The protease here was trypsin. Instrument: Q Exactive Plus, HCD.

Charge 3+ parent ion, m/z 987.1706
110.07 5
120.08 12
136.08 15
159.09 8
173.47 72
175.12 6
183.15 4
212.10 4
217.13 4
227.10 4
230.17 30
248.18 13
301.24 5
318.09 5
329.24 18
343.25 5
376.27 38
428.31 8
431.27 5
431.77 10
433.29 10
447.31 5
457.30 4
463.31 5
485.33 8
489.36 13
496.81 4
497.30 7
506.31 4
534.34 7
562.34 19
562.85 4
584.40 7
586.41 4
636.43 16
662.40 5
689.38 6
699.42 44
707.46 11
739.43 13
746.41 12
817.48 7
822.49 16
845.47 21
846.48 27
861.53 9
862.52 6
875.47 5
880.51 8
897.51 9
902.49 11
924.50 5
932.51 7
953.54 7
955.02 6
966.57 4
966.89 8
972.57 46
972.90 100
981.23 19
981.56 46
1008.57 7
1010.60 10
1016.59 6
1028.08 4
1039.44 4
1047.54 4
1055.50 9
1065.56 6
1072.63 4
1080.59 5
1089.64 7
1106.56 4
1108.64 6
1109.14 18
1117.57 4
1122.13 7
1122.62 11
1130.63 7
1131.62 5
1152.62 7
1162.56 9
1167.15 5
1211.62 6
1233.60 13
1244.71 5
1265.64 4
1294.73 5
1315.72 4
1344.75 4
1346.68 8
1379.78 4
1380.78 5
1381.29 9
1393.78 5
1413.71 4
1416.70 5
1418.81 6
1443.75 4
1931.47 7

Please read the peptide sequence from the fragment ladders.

Given a precursor m/z of 987.1706 and a charge of 3+, the neutral mass equals 2958.490 Da.

From the C-terminus, the y series, with water plus one proton (19.018) as its origin:
y1 376.27: +357.25 = K(+229.16)
y2 489.36: +113.09 = L/I
y3 636.43: +147.07 = F
y4 707.46: +71.03 = A
y5 822.49: +115.03 = D
y6 1008.57: +186.08 = W
y8 1152.62: +144.05 = a mass that would fit G + S
y10 1413.71: +261.09 = a mass that would fit C(+57.02) + T, or M(+15.99) + N
Between the last y ion and the whole peptide (MH+): 1545.79 = unidentified residues

b ladder (N-terminus first), start = proton (1.007):
b1 329.24: +328.23 = V with the terminal +229.16
b(n) 689.38: +360.14 = unidentified residues
b(n) 746.41: +57.03 = G
b(n) 845.47: +99.06 = V
b(n) 932.51: +87.04 = S
b(n) 1047.54: +115.03 = tentatively D
b(n) 1162.56: +115.02 = D
b(n) 1233.60: +71.04 = A
b(n) 1346.68: +113.08 = L/I

The complement of y 1413.71 lies 200.11 from b 1346.68: a mass that would fit L/I + S, or T + V

Sequence with mass gaps: (+229.16)-V[360.14]GVS[115.03]DAL[200.11][261.09][144.05]WDAFLK(+229.16). Read L as L or I.

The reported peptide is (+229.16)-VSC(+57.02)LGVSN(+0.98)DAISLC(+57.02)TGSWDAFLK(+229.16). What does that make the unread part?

SC(+57.02)L weighs 360.147, for the gap of 360.14.
N(+0.98) weighs 115.027, for the gap of 115.03.
SL weighs 200.116, for the gap of 200.11.
C(+57.02)T weighs 261.078, for the gap of 261.09.
GS weighs 144.053, for the gap of 144.05.
Whole peptide: calculated 2958.487 Da, measured 2958.490.

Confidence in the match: near certain
Labelled peaks: 376.27 -> y(1); 489.36 -> y(2); 636.43 -> y(3); 707.46 -> y(4); 822.49 -> y(5); 1008.57 -> y(6); 1152.62 -> y(8); 1413.71 -> y(10); 329.24 -> b(1); 689.38 -> b(4); 746.41 -> b(5); 845.47 -> b(6); 932.51 -> b(7); 1047.54 -> b(8); 1162.56 -> b(9); 1233.60 -> b(10); 1346.68 -> b(11); 1416.70 -> b(12)-17; 301.24 -> a(1); 817.48 -> a(6); 318.09 -> int(SN(+0.98)D); 120.08 -> imm. F; 159.09 -> imm. W; 230.17 -> whole tag